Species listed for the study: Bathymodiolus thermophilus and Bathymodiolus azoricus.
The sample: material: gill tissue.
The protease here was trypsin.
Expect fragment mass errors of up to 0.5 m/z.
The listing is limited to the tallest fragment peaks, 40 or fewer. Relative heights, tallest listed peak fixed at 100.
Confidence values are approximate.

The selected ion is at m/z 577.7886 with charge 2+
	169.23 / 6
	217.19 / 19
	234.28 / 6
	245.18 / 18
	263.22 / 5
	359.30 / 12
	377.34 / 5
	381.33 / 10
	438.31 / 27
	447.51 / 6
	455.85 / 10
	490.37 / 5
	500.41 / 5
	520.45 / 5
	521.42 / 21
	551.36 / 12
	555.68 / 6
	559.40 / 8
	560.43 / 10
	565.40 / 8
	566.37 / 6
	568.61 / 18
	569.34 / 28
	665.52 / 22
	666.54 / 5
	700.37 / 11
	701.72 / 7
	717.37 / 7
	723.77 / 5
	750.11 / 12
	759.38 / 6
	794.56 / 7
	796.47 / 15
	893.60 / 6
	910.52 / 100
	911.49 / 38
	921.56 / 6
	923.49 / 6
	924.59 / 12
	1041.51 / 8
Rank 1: IMNMNIGFSK, probability 0.99
Formula: C50H83N13O14S2 | Theoretical neutral mass: 1153.5624 Da | Bond coverage: 8 of 9 | Precursor neutral mass: 1153.563 Da
Matched peaks:
mz,ion
217.19,a2 or y2-NH3
234.28,y2
245.18,b2
359.30,b3
381.33,y3
438.31,y4
455.85,y8++
490.37,b4
521.42,y9++
551.36,y5
568.61,parent-H2O++
665.52,y6
666.54,y6 isotope
700.37,b6-NH3
717.37,b6
796.47,y7
910.52,y8
911.49,y8 isotope
921.56,b8
1041.51,y9